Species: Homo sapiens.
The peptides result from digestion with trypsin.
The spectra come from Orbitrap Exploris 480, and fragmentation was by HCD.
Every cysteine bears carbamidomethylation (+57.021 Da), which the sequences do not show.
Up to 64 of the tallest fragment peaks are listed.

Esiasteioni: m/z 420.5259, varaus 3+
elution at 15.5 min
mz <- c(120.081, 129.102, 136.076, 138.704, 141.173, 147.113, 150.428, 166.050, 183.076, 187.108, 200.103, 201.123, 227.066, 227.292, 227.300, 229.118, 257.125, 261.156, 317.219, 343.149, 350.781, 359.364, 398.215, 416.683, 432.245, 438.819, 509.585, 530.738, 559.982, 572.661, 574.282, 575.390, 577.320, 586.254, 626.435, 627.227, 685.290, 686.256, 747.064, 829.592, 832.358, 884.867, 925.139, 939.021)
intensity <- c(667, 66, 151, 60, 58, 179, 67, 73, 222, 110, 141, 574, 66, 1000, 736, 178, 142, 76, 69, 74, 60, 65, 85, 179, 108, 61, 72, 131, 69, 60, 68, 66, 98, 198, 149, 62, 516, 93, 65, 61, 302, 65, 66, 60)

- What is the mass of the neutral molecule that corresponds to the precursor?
  First m/z − 1.00728, then × 3: 1258.556 Da.

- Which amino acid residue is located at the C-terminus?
  K (lysine).

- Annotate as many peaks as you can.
  147.113: y(1) | 261.156: y(2) | 398.215: y(3) | 257.125: y(4)²⁺ | 685.290: y(6) | 343.149: y(6)²⁺ | 832.358: y(7) | 416.683: y(7)²⁺ | 530.738: y(9)²⁺ | 200.103: b(2) | 129.102: y(1)-H2O | 586.254: y(10)-NH3²⁺ | 183.076: b(2)-NH3 | 120.081: imm. F

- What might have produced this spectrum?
  AQDLFGDDHNK
Confidence: very high

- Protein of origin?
  Melanotransferrin (MELTF, P08582), residues 645 to 655.

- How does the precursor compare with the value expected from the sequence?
  With a calculated m/z of 420.5266, the error comes to -1.6 ppm.

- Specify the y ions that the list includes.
  y1, y2, y3, y4, y6, y7 and y9.

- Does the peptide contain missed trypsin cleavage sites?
  Count: 0.